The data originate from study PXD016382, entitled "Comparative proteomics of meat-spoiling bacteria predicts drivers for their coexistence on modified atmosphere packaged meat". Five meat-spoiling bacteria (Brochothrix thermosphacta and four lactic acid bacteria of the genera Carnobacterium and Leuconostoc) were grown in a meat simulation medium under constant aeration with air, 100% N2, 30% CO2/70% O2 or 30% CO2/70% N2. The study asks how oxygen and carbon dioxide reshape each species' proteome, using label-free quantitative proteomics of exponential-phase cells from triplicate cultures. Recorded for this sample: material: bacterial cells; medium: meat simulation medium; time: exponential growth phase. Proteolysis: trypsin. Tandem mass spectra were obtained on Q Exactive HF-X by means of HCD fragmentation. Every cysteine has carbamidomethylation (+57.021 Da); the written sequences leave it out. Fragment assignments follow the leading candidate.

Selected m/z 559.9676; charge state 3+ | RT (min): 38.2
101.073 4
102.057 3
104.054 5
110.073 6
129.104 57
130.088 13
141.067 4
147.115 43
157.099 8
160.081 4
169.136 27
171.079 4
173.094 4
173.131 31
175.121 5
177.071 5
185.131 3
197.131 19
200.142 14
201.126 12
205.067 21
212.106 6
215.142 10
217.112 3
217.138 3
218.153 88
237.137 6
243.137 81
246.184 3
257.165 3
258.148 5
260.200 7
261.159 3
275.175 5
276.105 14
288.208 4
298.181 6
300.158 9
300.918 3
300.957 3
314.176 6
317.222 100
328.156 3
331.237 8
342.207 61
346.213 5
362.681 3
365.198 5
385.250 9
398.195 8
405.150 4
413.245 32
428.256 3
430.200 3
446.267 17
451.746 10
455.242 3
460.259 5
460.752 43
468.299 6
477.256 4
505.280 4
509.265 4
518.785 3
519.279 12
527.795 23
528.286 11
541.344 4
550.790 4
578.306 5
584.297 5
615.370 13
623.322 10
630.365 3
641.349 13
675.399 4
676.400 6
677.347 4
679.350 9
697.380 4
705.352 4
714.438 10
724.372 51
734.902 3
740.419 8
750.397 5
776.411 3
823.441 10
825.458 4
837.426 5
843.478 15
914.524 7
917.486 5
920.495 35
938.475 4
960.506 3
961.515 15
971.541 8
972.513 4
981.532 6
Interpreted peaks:
* 147.115 = y1
* 275.175 = y2
* 346.213 = y3
* 477.256 = y4
* 578.306 = y5
* 679.350 = y6
* 750.397 = y7
* 837.426 = y8
* 938.475 = y9
* 519.279 = y10^2
* 237.137 = b2
* 365.198 = b3
* 641.349 = b5
* 740.419 = b6
* 129.104 = y1-H2O
* 130.088 = y1-NH3
* 257.165 = y2-H2O
* 258.148 = y2-NH3
* 981.532 = b9-H2O
* 101.073 = imm. Q
* 104.054 = imm. M
* 110.073 = imm. H
Top hit: VHQYLVTSATTMAQK, probable
Modified residues: none
Cleavages seen: 12 of 14
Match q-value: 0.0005
Neutral mass: 1676.881 Da
Order taken from the database: V1-H2, Y4-L5
Probably mixed in: M[Oxidation]GAEVFHALK, 2+, precursor 559.79. Ions: b2 205.067, y2 260.200, b3 276.105, y3 331.237, b4 405.150, y4 468.299, y5 615.370, y6 714.438, y7 843.478, y8 914.524, y9 971.541